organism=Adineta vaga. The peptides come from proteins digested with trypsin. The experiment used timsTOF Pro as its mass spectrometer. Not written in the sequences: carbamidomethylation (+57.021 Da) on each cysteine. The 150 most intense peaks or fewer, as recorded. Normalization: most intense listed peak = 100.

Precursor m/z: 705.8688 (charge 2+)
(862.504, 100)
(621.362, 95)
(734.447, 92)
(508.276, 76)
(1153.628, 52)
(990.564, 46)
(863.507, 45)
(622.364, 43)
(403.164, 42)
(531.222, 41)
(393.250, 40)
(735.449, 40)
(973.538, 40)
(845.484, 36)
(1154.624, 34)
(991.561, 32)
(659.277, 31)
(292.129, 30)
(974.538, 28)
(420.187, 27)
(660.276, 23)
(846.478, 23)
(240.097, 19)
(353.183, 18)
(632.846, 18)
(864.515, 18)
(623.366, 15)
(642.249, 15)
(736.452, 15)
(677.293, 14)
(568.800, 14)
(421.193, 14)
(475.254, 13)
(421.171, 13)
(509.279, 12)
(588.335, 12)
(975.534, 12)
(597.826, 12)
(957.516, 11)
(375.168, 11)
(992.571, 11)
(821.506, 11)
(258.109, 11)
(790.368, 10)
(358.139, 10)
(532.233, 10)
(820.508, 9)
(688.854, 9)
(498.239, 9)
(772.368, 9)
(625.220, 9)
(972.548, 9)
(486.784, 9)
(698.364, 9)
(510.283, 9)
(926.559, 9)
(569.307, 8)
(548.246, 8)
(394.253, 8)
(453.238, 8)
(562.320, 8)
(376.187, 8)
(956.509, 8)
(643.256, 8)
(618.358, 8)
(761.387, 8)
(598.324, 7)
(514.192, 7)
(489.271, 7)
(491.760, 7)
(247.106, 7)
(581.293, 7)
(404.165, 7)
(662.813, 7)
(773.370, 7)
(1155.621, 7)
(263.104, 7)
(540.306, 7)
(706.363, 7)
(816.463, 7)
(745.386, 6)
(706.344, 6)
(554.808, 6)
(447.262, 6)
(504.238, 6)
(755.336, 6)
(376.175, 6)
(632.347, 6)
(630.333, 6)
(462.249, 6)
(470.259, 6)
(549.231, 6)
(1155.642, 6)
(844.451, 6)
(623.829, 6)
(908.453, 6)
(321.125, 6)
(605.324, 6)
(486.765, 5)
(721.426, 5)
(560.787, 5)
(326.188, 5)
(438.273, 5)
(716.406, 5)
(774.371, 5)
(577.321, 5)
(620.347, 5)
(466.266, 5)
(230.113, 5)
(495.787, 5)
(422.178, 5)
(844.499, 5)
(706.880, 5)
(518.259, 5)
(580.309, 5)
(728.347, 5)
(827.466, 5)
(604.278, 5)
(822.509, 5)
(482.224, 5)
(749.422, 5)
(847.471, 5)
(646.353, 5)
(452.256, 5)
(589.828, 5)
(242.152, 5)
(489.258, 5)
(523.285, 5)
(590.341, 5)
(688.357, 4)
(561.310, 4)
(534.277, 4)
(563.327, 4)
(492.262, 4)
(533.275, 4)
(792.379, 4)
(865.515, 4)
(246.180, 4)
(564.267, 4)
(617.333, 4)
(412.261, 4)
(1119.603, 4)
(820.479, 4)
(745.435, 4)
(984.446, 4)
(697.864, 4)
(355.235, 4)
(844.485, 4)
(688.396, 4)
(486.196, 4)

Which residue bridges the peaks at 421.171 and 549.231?
gap=128.060; residue=glutamine (Q); residue mass=128.059

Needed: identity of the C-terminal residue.
Lysine, K.

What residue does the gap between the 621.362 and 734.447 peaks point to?
Measured gap 113.085 versus residue mass 113.084: a match to leucine or isoleucine (L/I).

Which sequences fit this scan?
EQYQQIIDFVK
Est. probability: 0.99
Competing matches: nothing close

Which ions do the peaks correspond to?
- a2, 230.113
- b2-H2O, 240.097
- internal-QI, 242.152
- y2, 246.180
- b2, 258.109
- internal-DF, 263.104
- internal-QY, 292.129
- internal-QII, 355.235
- internal-IDF, 376.187
- y3, 393.250
- y3 13C, 394.253
- b3-H2O, 403.164
- b3-H2O 13C, 404.165
- internal-QYQ, 420.187
- b3, 421.171
- internal-QYQ 13C, 421.193
- b3 13C, 422.178
- internal-QIID, 470.259
- internal-IDFV, 475.254
- y8-H2O++, 486.784
- internal-IIDF, 489.271
- y8++, 495.787
- y4, 508.276
- y4 13C, 509.279
- y4 13C2, 510.283
- b4-H2O, 531.222
- internal-YQQI, 533.275
- internal-QYQQ, 548.246
- b4, 549.231
- y9-NH3++, 568.800
- y9++, 577.321
- y5, 621.362
- y5 13C, 622.364
- y5 13C2, 623.366
- y10-H2O++, 632.347
- b5-H2O, 659.277
- b5-H2O 13C, 660.276
- b5, 677.293
- y6, 734.447
- y6 13C, 735.449
- y6 13C2, 736.452
- b6-H2O, 772.368
- b6-H2O 13C, 773.370
- b6-H2O 13C2, 774.371
- b6, 790.368
- y7-H2O, 844.499
- y7-NH3, 845.484
- y7, 862.504
- y7 13C, 863.507
- y7 13C2, 864.515
- y7 13C3, 865.515
- y8-H2O, 972.548
- y8-NH3, 973.538
- y8-NH3 13C, 974.538
- y8-NH3 13C2, 975.534
- y8, 990.564
- y8 13C, 991.561
- y8 13C2, 992.571
- y9, 1153.628
- y9 13C, 1154.624
- y9 13C2, 1155.621

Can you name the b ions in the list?
b2, b3, b4, b5 and b6.